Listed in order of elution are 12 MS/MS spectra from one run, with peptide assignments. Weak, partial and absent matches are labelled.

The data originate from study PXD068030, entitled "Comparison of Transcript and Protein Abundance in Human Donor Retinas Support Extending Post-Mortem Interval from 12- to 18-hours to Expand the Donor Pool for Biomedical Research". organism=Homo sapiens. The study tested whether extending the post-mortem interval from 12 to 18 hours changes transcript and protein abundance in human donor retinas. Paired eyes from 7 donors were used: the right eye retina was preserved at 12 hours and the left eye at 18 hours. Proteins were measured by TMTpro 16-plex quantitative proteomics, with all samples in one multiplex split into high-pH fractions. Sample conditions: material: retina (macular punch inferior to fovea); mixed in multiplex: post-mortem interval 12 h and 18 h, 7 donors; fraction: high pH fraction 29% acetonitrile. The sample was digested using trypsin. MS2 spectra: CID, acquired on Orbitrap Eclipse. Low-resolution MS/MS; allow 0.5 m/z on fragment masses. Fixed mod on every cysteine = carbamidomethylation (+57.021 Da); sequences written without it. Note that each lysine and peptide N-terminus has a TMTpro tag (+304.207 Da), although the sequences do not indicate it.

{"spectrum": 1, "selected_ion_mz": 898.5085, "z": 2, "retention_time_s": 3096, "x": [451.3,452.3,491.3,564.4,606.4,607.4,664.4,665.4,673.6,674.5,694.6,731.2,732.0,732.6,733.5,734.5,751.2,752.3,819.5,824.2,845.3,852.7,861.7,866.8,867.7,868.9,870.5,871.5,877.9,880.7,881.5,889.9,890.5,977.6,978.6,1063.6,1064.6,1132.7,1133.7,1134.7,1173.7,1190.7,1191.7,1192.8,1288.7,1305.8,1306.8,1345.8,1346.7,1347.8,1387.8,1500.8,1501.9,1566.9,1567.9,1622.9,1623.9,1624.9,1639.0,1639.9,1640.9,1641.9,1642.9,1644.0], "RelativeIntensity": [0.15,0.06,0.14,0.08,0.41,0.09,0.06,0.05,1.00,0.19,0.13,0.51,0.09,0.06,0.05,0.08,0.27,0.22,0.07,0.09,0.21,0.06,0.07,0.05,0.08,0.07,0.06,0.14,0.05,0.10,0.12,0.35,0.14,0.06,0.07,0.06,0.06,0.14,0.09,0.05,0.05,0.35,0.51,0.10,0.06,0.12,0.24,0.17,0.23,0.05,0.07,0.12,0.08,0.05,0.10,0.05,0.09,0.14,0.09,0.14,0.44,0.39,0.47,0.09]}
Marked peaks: y(1) at 451.3 | y(1) M+1 at 452.3 | b(2) at 491.3 | parent-H2O^2 at 889.9 | y(8)-NH3 at 1288.7 | y(8) at 1305.8 | b(9) at 1345.8
Proposed sequence: ADITWELPDK [about even]

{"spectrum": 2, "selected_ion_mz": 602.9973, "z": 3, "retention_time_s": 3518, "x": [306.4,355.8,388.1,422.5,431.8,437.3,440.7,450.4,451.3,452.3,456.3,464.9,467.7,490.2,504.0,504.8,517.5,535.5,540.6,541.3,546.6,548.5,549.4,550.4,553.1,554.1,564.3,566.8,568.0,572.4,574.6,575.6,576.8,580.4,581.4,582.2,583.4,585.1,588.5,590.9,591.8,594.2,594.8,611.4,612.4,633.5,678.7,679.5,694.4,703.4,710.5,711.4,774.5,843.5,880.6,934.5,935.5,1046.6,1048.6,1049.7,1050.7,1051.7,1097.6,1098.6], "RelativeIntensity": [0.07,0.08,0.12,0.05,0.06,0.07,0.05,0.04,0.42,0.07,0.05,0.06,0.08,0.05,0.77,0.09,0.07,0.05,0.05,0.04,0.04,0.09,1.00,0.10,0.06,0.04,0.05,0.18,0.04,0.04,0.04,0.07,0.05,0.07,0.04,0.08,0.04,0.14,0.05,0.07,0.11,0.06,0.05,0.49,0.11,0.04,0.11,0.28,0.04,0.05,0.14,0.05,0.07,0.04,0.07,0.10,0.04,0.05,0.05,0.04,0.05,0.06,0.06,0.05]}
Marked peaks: y(3)^2 at 355.8 | b(5)^2 at 388.1 | y(1) at 451.3 | y(1) M+1 at 452.3 | b(6)^2 at 467.7 | y(5)^2 at 517.5 | b(7)^2 at 549.4 | y(2) at 611.4 | y(2) M+1 at 612.4 | b(9)^2 at 678.7 | b(4) at 703.4 | y(3) at 710.5 | y(3) M+1 at 711.4 | b(5) at 774.5 | b(6) at 934.5 | b(6) M+1 at 935.5 | b(7) at 1097.6 | b(7) M+1 at 1098.6
Proposed sequence: AVEVACYVCK [almost certain]
Formula: C67[13C]14H133N15[15N]4O22S2
Backbone bonds with an ion: 6 of 9
Source protein: Dual specificity mitogen-activated protein kinase kinase 4 (MAP2K4, P45985)
Species: Homo sapiens
Order not shown by the fragments: A1-V4

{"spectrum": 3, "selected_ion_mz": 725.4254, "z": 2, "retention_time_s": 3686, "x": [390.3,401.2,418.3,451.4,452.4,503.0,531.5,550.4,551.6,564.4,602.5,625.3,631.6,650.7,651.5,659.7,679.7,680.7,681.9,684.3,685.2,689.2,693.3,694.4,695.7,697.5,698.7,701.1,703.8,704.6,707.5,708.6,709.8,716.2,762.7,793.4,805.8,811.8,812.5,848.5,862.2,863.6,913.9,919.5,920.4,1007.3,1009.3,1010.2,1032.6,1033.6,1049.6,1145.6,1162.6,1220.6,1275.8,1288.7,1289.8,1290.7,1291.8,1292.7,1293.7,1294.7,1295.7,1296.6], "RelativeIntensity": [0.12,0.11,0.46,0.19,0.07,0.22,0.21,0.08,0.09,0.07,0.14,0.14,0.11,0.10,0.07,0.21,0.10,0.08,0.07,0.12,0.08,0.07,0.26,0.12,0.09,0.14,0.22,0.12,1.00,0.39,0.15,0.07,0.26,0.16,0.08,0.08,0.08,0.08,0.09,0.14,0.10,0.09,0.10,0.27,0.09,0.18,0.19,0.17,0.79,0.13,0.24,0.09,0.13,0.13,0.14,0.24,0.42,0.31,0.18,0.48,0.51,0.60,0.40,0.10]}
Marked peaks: a(1) at 390.3 | y(3) at 401.2 | b(1) at 418.3 | b(2) at 531.5 | b(3) at 602.5 | y(7) at 848.5 | b(5) at 863.6 | y(8) at 919.5 | y(8) M+1 at 920.4 | y(9) at 1032.6 | y(9) M+1 at 1033.6 | b(7) at 1049.6 | b(8) at 1162.6 | b(9) at 1275.8
Proposed sequence: IIATCGELLR [almost certain]
Formula: C57[13C]7H113N15[15N]2O18S
Backbone bonds with an ion: 7 of 9
Source protein: Conserved oligomeric Golgi complex subunit 7 (COG7, P83436)
Species: Homo sapiens
Order not shown by the fragments: T4-C5, G6-E7

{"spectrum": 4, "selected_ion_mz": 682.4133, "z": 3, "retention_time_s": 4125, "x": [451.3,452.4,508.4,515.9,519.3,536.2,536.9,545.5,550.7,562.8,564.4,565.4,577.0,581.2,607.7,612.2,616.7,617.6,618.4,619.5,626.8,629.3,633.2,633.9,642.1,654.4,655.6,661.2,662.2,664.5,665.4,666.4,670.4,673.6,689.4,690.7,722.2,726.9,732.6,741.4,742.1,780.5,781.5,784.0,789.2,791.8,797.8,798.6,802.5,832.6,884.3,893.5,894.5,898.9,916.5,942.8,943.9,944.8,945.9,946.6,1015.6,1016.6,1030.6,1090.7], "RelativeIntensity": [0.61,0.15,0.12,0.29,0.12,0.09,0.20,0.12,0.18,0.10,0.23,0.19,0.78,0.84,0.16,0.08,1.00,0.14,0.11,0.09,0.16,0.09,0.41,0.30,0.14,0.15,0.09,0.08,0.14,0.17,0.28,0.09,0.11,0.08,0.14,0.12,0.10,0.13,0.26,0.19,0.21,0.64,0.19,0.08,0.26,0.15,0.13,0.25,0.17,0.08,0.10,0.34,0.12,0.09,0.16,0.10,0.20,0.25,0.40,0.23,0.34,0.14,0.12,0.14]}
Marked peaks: y(1) at 451.3 | y(1) M+1 at 452.4 | y(6)^2 at 515.9 | y(2) at 564.4 | b(8)^2 at 577.0 | b(9)^2 at 633.2 | y(3) at 665.4 | y(3) M+1 at 666.4 | b(4) at 689.4 | b(11)^2 at 741.4 | y(4) at 780.5 | y(4) M+1 at 781.5 | b(5) at 802.5 | y(5) at 893.5 | y(5) M+1 at 894.5 | b(6) at 916.5 | b(7) at 1015.6 | b(7) M+1 at 1016.6 | y(6) at 1030.6
Proposed sequence: AEIAINVHLDTLK [almost certain]
Formula: C80[13C]14H159N19[15N]4O26
Backbone bonds with an ion: 9 of 12
Order not shown by the fragments: A1-A4

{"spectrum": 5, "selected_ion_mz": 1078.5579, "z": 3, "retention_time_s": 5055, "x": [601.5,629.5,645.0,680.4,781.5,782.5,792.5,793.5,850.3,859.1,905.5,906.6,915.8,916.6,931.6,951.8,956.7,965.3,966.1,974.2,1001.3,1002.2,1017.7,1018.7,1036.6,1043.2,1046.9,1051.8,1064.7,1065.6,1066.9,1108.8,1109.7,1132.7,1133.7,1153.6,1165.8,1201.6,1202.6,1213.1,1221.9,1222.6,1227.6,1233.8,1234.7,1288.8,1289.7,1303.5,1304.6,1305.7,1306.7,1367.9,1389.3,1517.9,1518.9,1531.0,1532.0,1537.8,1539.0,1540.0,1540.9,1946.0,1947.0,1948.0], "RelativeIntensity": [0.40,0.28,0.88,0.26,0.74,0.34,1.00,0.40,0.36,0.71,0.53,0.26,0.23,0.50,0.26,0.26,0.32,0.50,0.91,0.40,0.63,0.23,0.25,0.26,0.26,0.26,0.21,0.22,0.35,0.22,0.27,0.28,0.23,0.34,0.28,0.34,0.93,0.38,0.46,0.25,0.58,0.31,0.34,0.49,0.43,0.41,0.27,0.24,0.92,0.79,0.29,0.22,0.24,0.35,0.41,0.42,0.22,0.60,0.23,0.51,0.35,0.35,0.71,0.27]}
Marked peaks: b(7)^2 at 601.5 | y(5) at 629.5 | b(8)^2 at 645.0 | b(3) at 680.4 | b(4) at 781.5 | b(4) M+1 at 782.5 | y(6) at 792.5 | y(6) M+1 at 793.5 | b(12)^2 at 859.1 | y(7) at 905.5 | y(7) M+1 at 906.6 | b(14)-H2O^2 at 956.7 | b(14)^2 at 965.3 | b(15)^2 at 1001.3 | y(8) at 1018.7 | a(6) at 1036.6 | b(16)^2 at 1051.8 | b(6) at 1064.7 | b(6) M+1 at 1065.6 | b(17)^2 at 1108.8 | y(9) at 1132.7 | y(9) M+1 at 1133.7 | b(7) at 1201.6 | b(19)^2 at 1221.9 | y(21)^2 at 1227.6 | y(10) at 1233.8 | y(10) M+1 at 1234.7 | b(8) at 1288.8 | b(8) M+1 at 1289.7 | b(20)^2 at 1303.5 | y(11) at 1304.6 | y(11) M+1 at 1305.7 | y(13) at 1517.9 | y(13) M+1 at 1518.9 | y(17) at 1946.0
Proposed sequence: EVFTPWHSPSEDNVATNLIYQQVVR [almost certain]
Formula: C140[13C]7H222N36[15N]2O44
Backbone bonds with an ion: 13 of 24
Source protein: Unconventional myosin-VIIa (MYO7A, Q13402)
Species: Homo sapiens
Order not shown by the fragments: E1-F3, P5-W6, P9-D12, N13-V14, Q21-R25

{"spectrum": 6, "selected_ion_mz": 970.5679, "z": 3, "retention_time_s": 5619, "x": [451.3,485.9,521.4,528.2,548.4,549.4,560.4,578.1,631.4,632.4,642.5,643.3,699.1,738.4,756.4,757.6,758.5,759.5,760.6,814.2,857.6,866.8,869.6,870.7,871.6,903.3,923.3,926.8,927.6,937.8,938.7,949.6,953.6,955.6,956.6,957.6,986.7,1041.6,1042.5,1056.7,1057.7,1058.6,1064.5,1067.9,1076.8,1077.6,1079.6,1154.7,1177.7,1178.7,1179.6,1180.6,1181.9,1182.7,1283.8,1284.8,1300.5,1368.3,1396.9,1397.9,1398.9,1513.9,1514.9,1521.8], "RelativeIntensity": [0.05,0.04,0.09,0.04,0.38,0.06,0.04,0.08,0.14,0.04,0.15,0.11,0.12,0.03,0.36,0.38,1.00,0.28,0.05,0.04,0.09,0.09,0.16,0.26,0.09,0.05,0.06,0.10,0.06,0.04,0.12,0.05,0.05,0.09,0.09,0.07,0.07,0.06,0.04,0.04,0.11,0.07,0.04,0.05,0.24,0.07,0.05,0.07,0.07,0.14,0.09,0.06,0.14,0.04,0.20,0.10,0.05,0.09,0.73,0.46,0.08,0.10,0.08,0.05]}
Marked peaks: y(1) at 451.3 | b(8)^2 at 521.4 | y(2) at 548.4 | y(2) M+1 at 549.4 | b(3) at 560.4 | b(9)^2 at 578.1 | b(4) at 631.4 | b(4) M+1 at 632.4 | b(10)^2 at 642.5 | b(11)^2 at 699.1 | y(12)^2 at 757.6 | y(4) at 758.5 | y(4) M+1 at 759.5 | y(13)^2 at 814.2 | b(6) at 857.6 | y(14)-H2O^2 at 869.6 | y(5) at 871.6 | y(6) at 986.7 | b(8) at 1041.6 | b(8) M+1 at 1042.5 | y(7) at 1057.7 | y(7) M+1 at 1058.6 | b(19)^2 at 1076.8 | b(9) at 1154.7 | b(21)^2 at 1181.9 | b(10) at 1283.8 | b(10) M+1 at 1284.8 | b(11) at 1396.9 | b(11) M+1 at 1397.9 | y(12) at 1513.9 | y(12) M+1 at 1514.9
Proposed sequence: AALAPELALEIPSGSQADIPLPK [almost certain]
Formula: C120[13C]14H223N27[15N]4O39
Backbone bonds with an ion: 13 of 22
Source protein: Protein AHNAK2 (AHNAK2, Q8IVF2)
Species: Homo sapiens
Order not shown by the fragments: A1-L3, P5-E6, L7-A8, P12-Q16, P20-L21

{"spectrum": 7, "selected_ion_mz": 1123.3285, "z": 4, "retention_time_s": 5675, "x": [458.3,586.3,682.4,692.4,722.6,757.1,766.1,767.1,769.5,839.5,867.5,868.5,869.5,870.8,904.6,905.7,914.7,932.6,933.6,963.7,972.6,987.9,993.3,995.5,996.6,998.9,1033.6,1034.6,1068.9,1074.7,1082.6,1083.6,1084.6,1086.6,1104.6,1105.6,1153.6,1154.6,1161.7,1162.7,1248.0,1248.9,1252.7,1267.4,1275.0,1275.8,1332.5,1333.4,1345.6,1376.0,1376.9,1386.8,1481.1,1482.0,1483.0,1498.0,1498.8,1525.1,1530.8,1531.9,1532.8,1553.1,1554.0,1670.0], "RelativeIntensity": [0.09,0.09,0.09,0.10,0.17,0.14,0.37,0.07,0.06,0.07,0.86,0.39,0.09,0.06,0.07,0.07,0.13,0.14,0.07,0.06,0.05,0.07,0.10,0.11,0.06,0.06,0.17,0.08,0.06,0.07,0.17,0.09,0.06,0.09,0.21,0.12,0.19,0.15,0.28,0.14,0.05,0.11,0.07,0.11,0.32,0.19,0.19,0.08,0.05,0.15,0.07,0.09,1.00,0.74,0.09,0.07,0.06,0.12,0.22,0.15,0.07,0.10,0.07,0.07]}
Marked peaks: y(4) at 458.3 | y(5) at 586.3 | b(3) at 682.4 | b(11)^2 at 722.6 | b(12)^2 at 766.1 | b(4) at 769.5 | y(8) at 867.5 | y(8) M+1 at 868.5 | a(5) at 904.6 | b(15)^2 or b(5)-H2O at 914.7 | b(5) at 932.6 | b(5) M+1 at 933.6 | y(9) at 995.5 | y(9) M+1 at 996.6 | b(6) at 1033.6 | b(6) M+1 at 1034.6 | y(10) at 1082.6 | y(10) M+1 at 1083.6 | b(7)-H2O at 1086.6 | b(7) at 1104.6 | b(7) M+1 at 1105.6 | y(11) at 1153.6 | y(11) M+1 at 1154.6 | b(8) at 1161.7 | b(8) M+1 at 1162.7 | y(12) at 1252.7 | y(24)^2 at 1275.0 | y(25)^2 at 1332.5 | y(26)^2 at 1376.0 | b(10) at 1386.8 | y(28)^2 at 1481.1 | b(26)^2 at 1498.0 | b(12) at 1530.8 | b(12) M+1 at 1531.9 | y(30)^2 at 1553.1
Proposed sequence: YTLSYTAGPQGSPLSDPDVQITGNNIMLVASQPALQGPER [highly likely]
Formula: C190[13C]7H314N50[15N]2O65S
Backbone bonds with an ion: 20 of 39
Source protein: Basement membrane-specific heparan sulfate proteoglycan core protein (HSPG2, P98160)
Species: Homo sapiens
Order not shown by the fragments: Y1-L3, P9-Q10, P13-L14, P17-I26, M27-L28, P33-L35, G37-R40

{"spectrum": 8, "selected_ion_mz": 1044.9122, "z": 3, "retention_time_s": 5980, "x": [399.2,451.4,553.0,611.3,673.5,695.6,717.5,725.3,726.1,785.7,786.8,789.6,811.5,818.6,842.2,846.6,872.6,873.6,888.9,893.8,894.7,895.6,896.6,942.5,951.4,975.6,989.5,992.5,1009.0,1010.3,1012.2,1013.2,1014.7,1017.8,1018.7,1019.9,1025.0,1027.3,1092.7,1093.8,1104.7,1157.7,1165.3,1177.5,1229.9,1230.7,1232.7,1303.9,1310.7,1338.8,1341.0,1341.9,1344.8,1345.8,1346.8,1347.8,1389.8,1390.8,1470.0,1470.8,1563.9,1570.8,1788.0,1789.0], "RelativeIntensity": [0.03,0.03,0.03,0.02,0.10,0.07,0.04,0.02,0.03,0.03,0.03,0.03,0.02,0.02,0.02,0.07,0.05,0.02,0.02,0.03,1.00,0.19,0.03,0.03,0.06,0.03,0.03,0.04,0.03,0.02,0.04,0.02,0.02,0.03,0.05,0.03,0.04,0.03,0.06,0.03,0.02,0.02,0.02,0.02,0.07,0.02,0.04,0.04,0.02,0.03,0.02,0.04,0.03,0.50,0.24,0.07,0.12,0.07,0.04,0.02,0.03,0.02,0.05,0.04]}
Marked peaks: y(1) at 451.4 | b(9)^2 at 673.5 | y(10)^2 at 695.6 | b(4) at 717.5 | y(4) at 789.6 | a(5) at 818.6 | b(13)^2 at 872.6 | y(14)^2 at 894.7 | b(6) at 975.6 | y(7) at 1092.7 | y(7) M+1 at 1093.8 | b(7) at 1104.7 | b(8) at 1232.7 | b(22)^2 at 1341.9 | b(9) at 1345.8 | b(9) M+1 at 1346.8 | y(10) at 1389.8 | y(10) M+1 at 1390.8 | y(14) at 1788.0 | y(14) M+1 at 1789.0
Proposed sequence: LSVLEEEQLPPGFPSIDMGPQLK [highly likely]
Formula: C130[13C]14H232N28[15N]4O42S
Backbone bonds with an ion: 9 of 22
Source protein: Receptor-type tyrosine-protein phosphatase F (PTPRF, P10586)
Species: Homo sapiens
Order not shown by the fragments: L1-L4, P10-F13, P14-I16, D17-G19, P20-L22

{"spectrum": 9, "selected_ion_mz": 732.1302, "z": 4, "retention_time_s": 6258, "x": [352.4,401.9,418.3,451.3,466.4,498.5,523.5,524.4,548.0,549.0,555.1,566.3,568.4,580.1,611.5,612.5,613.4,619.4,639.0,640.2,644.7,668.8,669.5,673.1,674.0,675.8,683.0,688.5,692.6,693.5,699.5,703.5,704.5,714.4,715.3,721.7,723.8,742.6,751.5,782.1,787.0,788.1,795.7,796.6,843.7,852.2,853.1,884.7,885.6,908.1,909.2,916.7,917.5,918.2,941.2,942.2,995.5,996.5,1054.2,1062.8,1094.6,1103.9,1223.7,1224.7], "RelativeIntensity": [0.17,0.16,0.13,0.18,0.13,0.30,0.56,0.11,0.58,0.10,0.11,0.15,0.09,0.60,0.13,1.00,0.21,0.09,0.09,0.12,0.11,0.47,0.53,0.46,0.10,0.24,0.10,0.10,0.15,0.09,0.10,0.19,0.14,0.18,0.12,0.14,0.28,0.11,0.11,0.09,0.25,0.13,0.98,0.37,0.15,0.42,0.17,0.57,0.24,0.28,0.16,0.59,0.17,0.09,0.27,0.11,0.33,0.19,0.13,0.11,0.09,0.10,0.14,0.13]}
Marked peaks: y(3)^2 at 352.4 | y(4)^2 at 401.9 | b(1) at 418.3 | y(1) at 451.3 | y(5)^2 at 466.4 | b(6)^2 at 498.5 | y(6)^2 at 523.5 | b(7)^2 at 548.0 | y(2) at 566.3 | y(7)^2 at 580.1 | y(12)^3 at 611.5 | b(8)^2 at 612.5 | y(13)^3 at 644.7 | b(9)^2 at 668.8 | y(8)^2 at 673.1 | y(3) at 703.5 | b(4) at 751.5 | y(10)^2 at 795.7 | y(11)^2 at 852.2 | b(12)^2 at 884.7 | y(12)^2 at 916.7 | b(13)^2 at 941.2 | b(6) at 995.5 | b(6) M+1 at 996.5 | b(15)^2 at 1062.8 | b(7) at 1094.6 | b(8) at 1223.7 | b(8) M+1 at 1224.7
Proposed sequence: IFGEDEVELMNWLNEVHDK [almost certain]
Formula: C119[13C]14H203N27[15N]4O40S
Backbone bonds with an ion: 14 of 18
Source protein: Dystonin (DST, Q03001)
Species: Homo sapiens
Order not shown by the fragments: F2-E4, D5-E6, M10-N11

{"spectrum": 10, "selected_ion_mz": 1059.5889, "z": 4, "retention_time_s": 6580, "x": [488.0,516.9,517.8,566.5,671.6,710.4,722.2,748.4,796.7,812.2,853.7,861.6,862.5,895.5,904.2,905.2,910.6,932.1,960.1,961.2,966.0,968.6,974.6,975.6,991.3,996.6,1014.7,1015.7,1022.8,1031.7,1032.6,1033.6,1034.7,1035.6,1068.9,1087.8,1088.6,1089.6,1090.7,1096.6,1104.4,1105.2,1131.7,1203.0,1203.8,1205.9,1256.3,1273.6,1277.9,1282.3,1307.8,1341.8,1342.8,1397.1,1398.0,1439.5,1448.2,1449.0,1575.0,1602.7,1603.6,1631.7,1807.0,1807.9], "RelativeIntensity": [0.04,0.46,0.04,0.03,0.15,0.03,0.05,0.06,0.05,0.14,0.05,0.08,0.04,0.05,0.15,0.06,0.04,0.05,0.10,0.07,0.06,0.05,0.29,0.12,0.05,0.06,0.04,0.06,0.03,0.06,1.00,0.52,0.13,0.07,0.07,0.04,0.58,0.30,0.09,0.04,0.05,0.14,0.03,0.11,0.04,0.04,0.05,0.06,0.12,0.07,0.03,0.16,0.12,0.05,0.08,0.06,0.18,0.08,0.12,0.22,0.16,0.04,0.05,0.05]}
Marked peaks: y(7)^2 at 516.9 | y(10)^2 at 671.6 | y(4) at 710.4 | b(4) at 748.4 | b(12)^2 at 812.2 | b(5) at 861.6 | b(5) M+1 at 862.5 | b(6) at 974.6 | b(6) M+1 at 975.6 | y(7) at 1032.6 | y(7) M+1 at 1033.6 | b(7) at 1088.6 | b(7) M+1 at 1089.6 | y(8) at 1131.7 | y(10) at 1341.8 | y(10) M+1 at 1342.8 | b(23)^2 at 1448.2 | b(26)^2 at 1602.7 | b(30)^2 at 1807.0
Proposed sequence: TLDNLINPPLNLQETQVTIEEITPLVPPQSGDK [highly likely]
Formula: C176[13C]14H314N42[15N]4O61
Backbone bonds with an ion: 10 of 32
Source protein: Ral GTPase-activating protein subunit alpha-1 (RALGAPA1, Q6GYQ0)
Species: Homo sapiens
Order not shown by the fragments: T1-N4, P8-L12, Q13-T23, P24-L25, P27-Q29, G31-K33

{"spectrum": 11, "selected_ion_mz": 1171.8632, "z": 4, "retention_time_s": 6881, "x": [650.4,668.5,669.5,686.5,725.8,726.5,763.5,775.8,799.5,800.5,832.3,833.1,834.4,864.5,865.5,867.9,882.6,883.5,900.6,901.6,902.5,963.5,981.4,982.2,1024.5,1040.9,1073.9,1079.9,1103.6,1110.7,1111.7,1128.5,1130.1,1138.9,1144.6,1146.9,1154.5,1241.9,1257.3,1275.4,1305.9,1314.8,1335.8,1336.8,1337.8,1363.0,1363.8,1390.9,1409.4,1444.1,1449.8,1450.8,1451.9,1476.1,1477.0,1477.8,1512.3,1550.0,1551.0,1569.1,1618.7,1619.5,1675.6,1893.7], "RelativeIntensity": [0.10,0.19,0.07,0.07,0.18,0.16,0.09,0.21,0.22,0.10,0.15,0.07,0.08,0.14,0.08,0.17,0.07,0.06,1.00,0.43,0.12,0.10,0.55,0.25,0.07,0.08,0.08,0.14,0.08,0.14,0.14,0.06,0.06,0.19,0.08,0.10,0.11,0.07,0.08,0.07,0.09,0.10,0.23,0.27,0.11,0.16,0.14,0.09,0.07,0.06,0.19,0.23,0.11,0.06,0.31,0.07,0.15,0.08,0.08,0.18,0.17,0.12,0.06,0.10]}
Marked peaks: b(4) at 686.5 | b(5) at 799.5 | b(5) M+1 at 800.5 | y(8) at 864.5 | y(8) M+1 at 865.5 | b(6)-H2O at 882.6 | b(6) at 900.6 | b(6) M+1 at 901.6 | y(9) at 963.5 | b(16)^2 at 981.4 | y(10) at 1110.7 | y(12) at 1335.8 | y(24)^2 at 1363.0 | y(13) at 1449.8 | b(11) at 1450.8 | b(11) M+1 at 1451.9 | y(26)^2 at 1476.1 | b(12) at 1550.0 | b(12) M+1 at 1551.0 | b(26)^2 at 1569.1 | b(27)^2 at 1618.7 | b(28)^2 at 1675.6
Proposed sequence: GQPVLTPPDQLVIANIDQSDFEGFSYVNPQFVHPILQSAV [highly likely]
Formula: C209[13C]7H328N50[15N]2O64
Backbone bonds with an ion: 13 of 39
Source protein: Protein kinase C alpha type (PRKCA, P17252)
Species: Homo sapiens
Order not shown by the fragments: G1-V4, P7-L11, I13-A14, N15-I16, D17-Y26, P29-Q30, H33-V40

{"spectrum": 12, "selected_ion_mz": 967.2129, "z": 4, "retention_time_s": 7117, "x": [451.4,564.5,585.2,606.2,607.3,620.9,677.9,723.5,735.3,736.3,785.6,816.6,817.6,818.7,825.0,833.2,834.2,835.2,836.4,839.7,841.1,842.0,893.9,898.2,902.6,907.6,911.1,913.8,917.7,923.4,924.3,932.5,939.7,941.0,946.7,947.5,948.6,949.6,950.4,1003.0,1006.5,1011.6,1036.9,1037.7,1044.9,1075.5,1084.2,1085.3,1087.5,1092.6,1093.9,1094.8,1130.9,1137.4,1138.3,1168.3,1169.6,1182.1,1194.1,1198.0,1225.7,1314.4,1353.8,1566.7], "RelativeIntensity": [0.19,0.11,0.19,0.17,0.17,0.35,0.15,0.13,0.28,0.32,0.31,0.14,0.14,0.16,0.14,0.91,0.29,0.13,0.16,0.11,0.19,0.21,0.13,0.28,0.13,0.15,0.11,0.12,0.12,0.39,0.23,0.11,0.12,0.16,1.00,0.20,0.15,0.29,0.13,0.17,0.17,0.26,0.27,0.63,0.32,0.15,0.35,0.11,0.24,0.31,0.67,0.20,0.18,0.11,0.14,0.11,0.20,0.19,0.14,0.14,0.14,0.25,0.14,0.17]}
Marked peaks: y(5) at 606.2 | b(9)^2 at 620.9 | b(4) at 723.5 | y(6) at 735.3 | b(12)^2 at 785.6 | b(5) at 836.4 | y(14)^2 at 841.1 | b(6) at 949.6 | b(6) M+1 at 950.4 | b(7) at 1006.5 | y(9)-NH3 at 1075.5 | y(18)^2 or y(9) at 1092.6 | b(17)^2 at 1093.9 | b(18)^2 at 1137.4 | b(8) at 1169.6 | b(19)^2 at 1194.1 | b(10) at 1353.8 | b(25)^2 at 1566.7
Proposed sequence: SDSEIIGYALDTLYNIISNEEEEEVEENSTR [highly likely]
Formula: C158[13C]7H258N38[15N]2O66
Backbone bonds with an ion: 13 of 30
Source protein: General vesicular transport factor p115 (USO1, O60763)
Species: Homo sapiens
Order not shown by the fragments: S1-E4, D11-T12, L13-I17, E20-V25, E27-R31